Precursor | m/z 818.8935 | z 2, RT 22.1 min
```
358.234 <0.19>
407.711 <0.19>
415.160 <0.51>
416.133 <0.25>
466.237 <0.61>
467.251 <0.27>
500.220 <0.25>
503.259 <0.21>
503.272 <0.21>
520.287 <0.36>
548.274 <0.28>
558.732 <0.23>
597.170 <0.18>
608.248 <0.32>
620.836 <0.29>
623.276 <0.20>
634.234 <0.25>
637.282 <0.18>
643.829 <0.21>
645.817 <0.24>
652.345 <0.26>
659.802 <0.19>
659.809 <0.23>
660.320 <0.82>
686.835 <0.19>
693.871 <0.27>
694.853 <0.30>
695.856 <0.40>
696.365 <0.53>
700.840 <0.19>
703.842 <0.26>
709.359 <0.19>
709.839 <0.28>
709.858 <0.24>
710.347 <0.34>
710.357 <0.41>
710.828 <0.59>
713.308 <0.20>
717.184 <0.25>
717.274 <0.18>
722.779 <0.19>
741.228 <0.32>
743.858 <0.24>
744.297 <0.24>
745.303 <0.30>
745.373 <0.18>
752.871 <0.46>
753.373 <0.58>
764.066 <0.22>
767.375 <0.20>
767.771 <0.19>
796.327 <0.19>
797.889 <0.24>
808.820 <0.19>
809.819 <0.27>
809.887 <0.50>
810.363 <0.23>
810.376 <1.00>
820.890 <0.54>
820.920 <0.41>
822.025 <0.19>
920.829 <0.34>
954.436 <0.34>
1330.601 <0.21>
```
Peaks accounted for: y4 = 466.24 | y8 = 954.44 | b4 = 520.29 | b10^2 = 659.81 | b11^2 +V = 709.36 | b12^2 +S = 752.87 | y11-H2O^2 = 709.84 | b4-NH3 = 503.26 | b11-NH3^2 = 700.84 | b12-H2O^2 = 743.86 | precursor-H2O^2 = 809.89 | precursor-NH3^2 = 810.38 | b11^2 13C = 709.86 | y11-H2O^2 13C = 710.35 | b11^2 13C2 = 710.36 | b12^2 13C = 753.37
Potential peptides: {"SLRYYNKDMFVSN": 0.95}
Molecular formula: C73H109N19O22S | Precursor mass error: +0.6 ppm | Explained intensity: 32% | Backbone bonds with an ion: 6 of 12 | Organism: Mus musculus

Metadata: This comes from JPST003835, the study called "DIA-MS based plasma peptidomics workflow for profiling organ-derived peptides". This one is from Mus musculus. Endogenous peptide extraction from mouse plasma (6 µL equivalent) and organs (400 µg equivalent); timsTOF HT LC-MS with DDA and DIA acquisition; some liver DDA runs compare precursor charge ranges 1-5 and 2-5. Sample details: material: liver; extract: endogenous peptide extract. The workflow contained no protease digestion step. Note that the instrument was timsTOF HT.